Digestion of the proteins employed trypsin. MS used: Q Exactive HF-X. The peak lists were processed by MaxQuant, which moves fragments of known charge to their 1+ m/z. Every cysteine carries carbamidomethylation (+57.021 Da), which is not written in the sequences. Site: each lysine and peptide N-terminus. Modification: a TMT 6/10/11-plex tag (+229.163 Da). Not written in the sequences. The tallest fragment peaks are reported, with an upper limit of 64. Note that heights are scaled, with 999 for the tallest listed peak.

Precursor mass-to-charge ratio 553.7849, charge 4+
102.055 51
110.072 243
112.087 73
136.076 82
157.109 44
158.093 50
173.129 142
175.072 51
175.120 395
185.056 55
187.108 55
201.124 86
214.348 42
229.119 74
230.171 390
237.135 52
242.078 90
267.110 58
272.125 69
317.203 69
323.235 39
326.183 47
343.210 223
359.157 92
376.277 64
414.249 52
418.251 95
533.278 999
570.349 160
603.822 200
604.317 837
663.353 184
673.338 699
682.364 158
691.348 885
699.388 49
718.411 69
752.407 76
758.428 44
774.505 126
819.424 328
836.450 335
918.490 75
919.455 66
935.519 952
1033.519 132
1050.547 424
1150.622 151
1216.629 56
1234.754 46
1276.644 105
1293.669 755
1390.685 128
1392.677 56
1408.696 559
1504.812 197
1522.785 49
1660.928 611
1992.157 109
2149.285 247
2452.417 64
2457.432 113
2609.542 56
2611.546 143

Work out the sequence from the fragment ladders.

Neutral precursor mass: 2211.110 Da, from m/z 553.7849 at charge 4+.

y series | from C-terminus | start H2O + H+ (19.018):
y1 175.120: +156.102 = R
y3 343.210: +168.090 = a gap, perhaps A + P
y5 570.349: +227.139 = a gap, perhaps A + R, or L/I + N, or Q + V
y6 699.388: +129.039 = E
y7 836.450: +137.062 = H
y8 935.519: +99.069 = V
y9 1050.547: +115.028 = D
y? 1293.669: +243.122 = a gap, perhaps R + S
y? 1408.696: +115.027 = D
Step from the final y ion to the whole peptide (MH+): 803.42 = a gap, left open

Series: b; read from: N-terminus; start: a proton (1.007):
b1 317.203: +316.196 = S with the terminal +229.16
b2 418.251: +101.048 = T
b3 533.278: +115.027 = D
b4 604.317: +71.039 = A
b5 691.348: +87.031 = S
b7 919.455: +228.107 = a gap, perhaps D + L/I, or E + V, or M + P

The complement of y 1408.696 lies 113.08 from b 691.348: L/I

Partial sequence: STDASLD{243.122}DVHE{227.139}{168.090}R. L stands for leucine or isoleucine, which have the same mass.

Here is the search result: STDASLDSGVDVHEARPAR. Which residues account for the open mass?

The gap of 243.122 is SGV, calculated 243.122.
The gap of 227.139 is AR, calculated 227.138.
The gap of 168.090 is PA, calculated 168.090.
Total: 2211.108 Da calculated, 2211.110 Da from the precursor.

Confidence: very high
Assigned peaks: y1 = 175.12, y3 = 343.21, y5 = 570.35, y6 = 699.39, y7 = 836.45, y8 = 935.52, y9 = 1050.55, y11++ = 603.82, y12 = 1293.67, y13 = 1408.70, b1 = 317.20, b2 = 418.25, b3 = 533.28, b4 = 604.32, b5 = 691.35, b7 = 919.46, y1-H2O = 157.11, y1-NH3 = 158.09, y3-NH3 = 326.18, y6-NH3 = 682.36, y7-NH3 = 819.42, y8-NH3 = 918.49, y9-NH3 = 1033.52, y12-NH3 = 1276.64, y13-H2O = 1390.69, b5-H2O = 673.34, a5 = 663.35, int. SL-CO = 173.13, int. SL = 201.12, int. LD = 229.12, int. VH = 237.14, int. HE = 267.11, int. GVD = 272.13, int. DSGV = 359.16, imm. E = 102.06, imm. H = 110.07, imm. R-NH3 = 112.09, tag ion = 230.17